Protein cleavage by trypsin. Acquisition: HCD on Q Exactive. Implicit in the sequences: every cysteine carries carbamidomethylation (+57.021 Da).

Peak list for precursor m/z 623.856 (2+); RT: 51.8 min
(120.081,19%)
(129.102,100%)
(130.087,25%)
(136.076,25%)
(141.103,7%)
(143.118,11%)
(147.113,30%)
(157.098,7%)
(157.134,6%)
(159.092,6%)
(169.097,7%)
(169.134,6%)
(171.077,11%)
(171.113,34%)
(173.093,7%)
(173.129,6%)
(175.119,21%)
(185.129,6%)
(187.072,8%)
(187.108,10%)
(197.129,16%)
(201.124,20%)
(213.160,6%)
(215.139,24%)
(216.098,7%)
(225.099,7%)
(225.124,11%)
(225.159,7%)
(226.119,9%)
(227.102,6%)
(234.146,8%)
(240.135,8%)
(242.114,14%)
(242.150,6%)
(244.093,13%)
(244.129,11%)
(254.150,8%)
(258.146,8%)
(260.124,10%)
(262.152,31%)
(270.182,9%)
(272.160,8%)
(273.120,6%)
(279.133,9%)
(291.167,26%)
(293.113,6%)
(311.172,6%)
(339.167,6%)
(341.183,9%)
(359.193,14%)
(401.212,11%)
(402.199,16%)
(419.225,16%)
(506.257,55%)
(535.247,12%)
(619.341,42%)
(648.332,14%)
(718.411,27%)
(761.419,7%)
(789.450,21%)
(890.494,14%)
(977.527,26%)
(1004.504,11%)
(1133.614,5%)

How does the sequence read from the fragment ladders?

The precursor's neutral mass is 1245.697 Da, given m/z 623.856 and charge 2+.

Series: y; read from: C-terminus; start: water plus a proton (19.018):
y1 147.113: +128.095 = K
y2 234.146: +87.033 = S
y3 291.167: +57.021 = G
y4 419.225: +128.058 = Q
y5 506.257: +87.032 = S
y6 619.341: +113.084 = L/I
y7 718.411: +99.070 = V
y8 789.450: +71.039 = A
y9 890.494: +101.044 = T
y10 977.527: +87.033 = S
y? 1133.614: +156.087 = perhaps R, or G + V (order unknown)
Last y -> MH+ (whole peptide): 113.09 = L/I

The b-ion series, read from the N-terminus, with a start of 1.007 (one proton):
b2 171.113: +170.106 = perhaps A + V, or G + L/I (order unknown)
b3 270.182: +99.069 = V

Joining the ladders at b 171.113 and y 1133.614: 57.02 = G

The sequence assigned to this spectrum is LGVSTAVLSQGSK, and its computed mass is 1245.693 Da. Caveat: nothing in these steps tells L from I.

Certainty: confident, 99%
Peak identities: 129.102 [y1-18]; 506.257 [y5]; 619.341 [y6]; 171.113 [b2]; 147.113 [y1]; 718.411 [y7]; 291.167 [y3]; 977.527 [y10]; 130.087 [y1-17]; 789.450 [y8]; 402.199 [y4-17]; 419.225 [y4]; 242.114 [int. STA-18]; 359.193 [int. VSTA]; 890.494 [y9]; 401.212 [y4-18]; 244.129 [int. GVS]; 143.118 [a2]; 260.124 [int. STA]; 270.182 [b3]; 226.119 [int. GVS-18]; 234.146 [y2]; 254.150 [int. TAV-18]; 272.160 [int. TAV]; 273.120 [int. SQG]; 1133.614 [y12]